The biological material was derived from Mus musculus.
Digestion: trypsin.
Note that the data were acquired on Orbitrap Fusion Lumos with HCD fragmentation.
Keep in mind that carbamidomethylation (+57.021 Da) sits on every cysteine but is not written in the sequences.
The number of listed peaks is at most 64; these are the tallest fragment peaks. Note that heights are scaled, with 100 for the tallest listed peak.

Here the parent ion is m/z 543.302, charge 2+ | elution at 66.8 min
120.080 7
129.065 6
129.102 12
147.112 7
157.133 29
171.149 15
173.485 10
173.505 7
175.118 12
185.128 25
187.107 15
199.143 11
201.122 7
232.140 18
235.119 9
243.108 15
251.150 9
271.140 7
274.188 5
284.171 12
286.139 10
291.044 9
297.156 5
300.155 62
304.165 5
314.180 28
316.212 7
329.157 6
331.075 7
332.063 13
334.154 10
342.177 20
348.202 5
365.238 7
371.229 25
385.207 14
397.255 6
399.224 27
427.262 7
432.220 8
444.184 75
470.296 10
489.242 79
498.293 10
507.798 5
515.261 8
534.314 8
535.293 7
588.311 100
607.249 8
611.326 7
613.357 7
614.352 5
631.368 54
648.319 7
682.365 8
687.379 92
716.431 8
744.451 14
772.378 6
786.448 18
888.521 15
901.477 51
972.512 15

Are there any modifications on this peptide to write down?
None.

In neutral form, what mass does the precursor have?
Using (m/z − 1.00728) × 2, the mass is 1084.589 Da.

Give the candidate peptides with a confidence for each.
LADVVVGAEGR [99%]

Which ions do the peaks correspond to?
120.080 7 ?
129.065 6 internal GA
129.102 12 ?
147.112 7 ?
157.133 29 a2
171.149 15 internal VV-CO
173.485 10 ?
173.505 7 ?
175.118 12 y1
185.128 25 b2
187.107 15 ?
199.143 11 internal VV
201.122 7 ?
232.140 18 y2
235.119 9 ?
243.108 15 ?
251.150 9 ?
271.140 7 ?
274.188 5 ?
284.171 12 ?
286.139 10 internal ADV
291.044 9 ?
297.156 5 ?
300.155 62 b3
304.165 5 ?
314.180 28 ?
316.212 7 ?
329.157 6 ?
331.075 7 ?
332.063 13 ?
334.154 10 ?
342.177 20 ?
348.202 5 ?
365.238 7 ?
371.229 25 a4
385.207 14 internal ADVV
397.255 6 ?
399.224 27 b4
427.262 7 ?
432.220 8 y4
444.184 75 ?
470.296 10 a5
489.242 79 y5
498.293 10 b5
507.798 5 ?
515.261 8 ?
534.314 8 ?
535.293 7 ?
588.311 100 y6
607.249 8 ?
611.326 7 ?
613.357 7 ?
614.352 5 ?
631.368 54 ?
648.319 7 ?
682.365 8 ?
687.379 92 y7
716.431 8 ?
744.451 14 ?
772.378 6 ?
786.448 18 y8
888.521 15 ?
901.477 51 y9
972.512 15 y10

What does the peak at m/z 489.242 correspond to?
The peak at m/z 489.242 is the ion y5, which here means the last 5 residues (GAEGR), charge 1+.

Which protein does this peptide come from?
Integrin alpha-L (Itgal, P24063), residues 594 to 604.

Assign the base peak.
The ion observed at m/z 588.311 is y6. It represents the last 6 residues (VGAEGR), charge 1+.